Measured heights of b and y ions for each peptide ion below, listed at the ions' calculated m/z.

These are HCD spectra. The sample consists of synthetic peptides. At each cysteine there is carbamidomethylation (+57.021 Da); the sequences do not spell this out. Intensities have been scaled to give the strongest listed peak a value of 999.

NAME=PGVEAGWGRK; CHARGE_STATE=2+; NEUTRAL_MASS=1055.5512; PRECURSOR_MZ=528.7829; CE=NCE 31
mz | I | Annotation
147.113 | 58 | y1
155.081 | 877 | b2
254.150 | 543 | b3
303.214 | 8 | y2
337.690 | 46 | y6++
360.235 | 132 | y3
383.193 | 414 | b4
402.212 | 66 | y7++
451.746 | 167 | y8++
454.230 | 158 | b5
455.730 | 88 | b9++
480.257 | 306 | y9++
511.251 | 47 | b6
603.336 | 772 | y5
674.373 | 919 | y6
697.330 | 10 | b7
803.416 | 999 | y7
902.484 | 309 | y8
910.453 | 37 | b9
959.506 | 760 | y9

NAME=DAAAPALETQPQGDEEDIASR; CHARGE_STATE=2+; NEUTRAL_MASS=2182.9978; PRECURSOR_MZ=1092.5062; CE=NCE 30
mz | I | Annotation
175.119 | 63 | y1
187.071 | 248 | b2
258.108 | 605 | b3
262.151 | 78 | y2
329.146 | 271 | b4
333.188 | 196 | y3
426.198 | 52 | b5
446.272 | 214 | y4
497.235 | 102 | b6
561.299 | 70 | y5
610.320 | 95 | b7
690.342 | 40 | y6
739.362 | 62 | b8
819.384 | 114 | y7
840.410 | 45 | b9
928.437 | 52 | y17++
991.433 | 136 | y9
1119.491 | 36 | y10
1216.544 | 999 | y11
1445.650 | 181 | y13
1574.693 | 91 | y14
1855.867 | 51 | y17

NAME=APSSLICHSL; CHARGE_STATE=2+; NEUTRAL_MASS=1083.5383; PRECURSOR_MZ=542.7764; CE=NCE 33
mz | I | Annotation
110.071 | 256 | H immonium
132.102 | 74 | y1
169.097 | 507 | b2
219.134 | 192 | y2
256.129 | 126 | b3
315.157 | 28 | y5++
343.161 | 58 | b4
356.193 | 625 | y3
433.713 | 29 | b8++
456.245 | 97 | b5
507.258 | 710 | y9++
516.224 | 688 | y4
569.329 | 27 | b6
629.308 | 497 | y5
729.360 | 27 | b7
742.392 | 257 | y6
829.424 | 478 | y7
916.456 | 999 | y8
1013.508 | 92 | y9

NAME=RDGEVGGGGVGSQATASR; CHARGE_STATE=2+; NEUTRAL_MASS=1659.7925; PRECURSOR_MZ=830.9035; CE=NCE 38
mz | I | Annotation
175.119 | 999 | y1
262.151 | 167 | y2
272.135 | 723 | b2
329.157 | 46 | b3
333.188 | 128 | y3
434.236 | 137 | y4
442.715 | 110 | b10++
458.199 | 588 | b4
471.225 | 129 | b11++
505.273 | 154 | y5
514.741 | 118 | b12++
557.268 | 238 | b5
578.771 | 48 | b13++
614.289 | 226 | b6
633.331 | 42 | y6
664.813 | 57 | b15++
671.311 | 107 | b7
720.363 | 55 | y7
728.332 | 143 | b8
777.385 | 335 | y8
785.354 | 430 | b9
876.453 | 94 | y9
884.422 | 504 | b10
933.475 | 146 | y10
941.444 | 335 | b11
990.496 | 206 | y11
1028.476 | 308 | b12
1047.518 | 218 | y12
1104.539 | 716 | y13
1156.534 | 259 | b13
1203.608 | 486 | y14
1227.571 | 208 | b14
1328.619 | 100 | b15
1389.672 | 538 | y16
1399.656 | 102 | b16
1486.688 | 124 | b17
1504.699 | 243 | y17

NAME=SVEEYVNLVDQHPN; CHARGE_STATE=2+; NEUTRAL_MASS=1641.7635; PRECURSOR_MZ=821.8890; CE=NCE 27
mz | I | Annotation
133.061 | 26 | y1
187.108 | 397 | b2
230.114 | 155 | y2
316.150 | 280 | b3
367.172 | 194 | y3
445.193 | 406 | b4
495.231 | 190 | y4
599.796 | 36 | y10++
608.256 | 297 | b5
610.258 | 685 | y5
664.318 | 16 | y11++
707.336 | 268 | b12++
709.326 | 594 | y6
728.839 | 39 | y12++
822.410 | 359 | y7
934.452 | 164 | b8
936.453 | 999 | y8
1033.520 | 31 | b9
1035.522 | 534 | y9
1198.585 | 333 | y10
1327.628 | 152 | y11
1413.664 | 22 | b12
1456.670 | 108 | y12

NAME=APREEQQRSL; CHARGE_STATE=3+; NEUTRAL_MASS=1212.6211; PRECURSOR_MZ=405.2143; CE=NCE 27
mz | I | Annotation
132.102 | 22 | y1
169.097 | 10 | b2
219.134 | 19 | y2
227.624 | 6 | b4++
292.145 | 25 | b5++
316.180 | 3 | y5++
325.198 | 5 | b3
356.175 | 30 | b6++
375.235 | 106 | y3
420.204 | 3 | b7++
445.222 | 4 | y7++
454.241 | 33 | b4
498.254 | 57 | b8++
503.294 | 300 | y4
523.273 | 163 | y8++
541.771 | 39 | b9++
571.799 | 999 | y9++
583.283 | 104 | b5
631.352 | 65 | y5
711.342 | 29 | b6
760.395 | 10 | y6
889.437 | 10 | y7

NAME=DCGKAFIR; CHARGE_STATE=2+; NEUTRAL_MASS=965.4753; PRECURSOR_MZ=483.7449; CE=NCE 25
mz | I | Annotation
175.119 | 111 | y1
276.065 | 176 | b2
288.203 | 39 | y2
317.705 | 11 | y5++
333.086 | 35 | b3
346.216 | 93 | y6++
426.231 | 999 | y7++
435.271 | 86 | y3
461.181 | 30 | b4
506.309 | 391 | y4
532.218 | 42 | b5
634.404 | 73 | y5
679.287 | 24 | b6
691.425 | 461 | y6
792.371 | 43 | b7